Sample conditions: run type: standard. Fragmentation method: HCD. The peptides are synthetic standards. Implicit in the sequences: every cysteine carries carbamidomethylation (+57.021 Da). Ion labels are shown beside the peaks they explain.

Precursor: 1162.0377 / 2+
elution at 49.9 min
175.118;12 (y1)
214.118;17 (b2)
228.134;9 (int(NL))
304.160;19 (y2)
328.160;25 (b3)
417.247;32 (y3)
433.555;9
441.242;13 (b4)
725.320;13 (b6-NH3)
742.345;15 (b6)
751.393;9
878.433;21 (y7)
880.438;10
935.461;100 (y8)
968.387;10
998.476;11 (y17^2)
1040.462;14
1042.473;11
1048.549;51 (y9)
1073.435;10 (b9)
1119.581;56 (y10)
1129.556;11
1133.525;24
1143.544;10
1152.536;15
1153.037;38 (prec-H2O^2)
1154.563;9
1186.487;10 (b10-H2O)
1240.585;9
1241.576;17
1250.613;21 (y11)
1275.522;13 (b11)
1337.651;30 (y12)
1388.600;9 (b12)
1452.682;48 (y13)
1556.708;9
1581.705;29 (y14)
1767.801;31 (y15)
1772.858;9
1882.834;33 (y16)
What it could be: {"NVNLDWEDSMALGCTTVIER": 0.99}
Precursor mass error: -0.5 ppm | Share of listed intensity explained: 79% | Backbone bonds with an ion: 15 of 19 | Observed mass: 2322.061 Da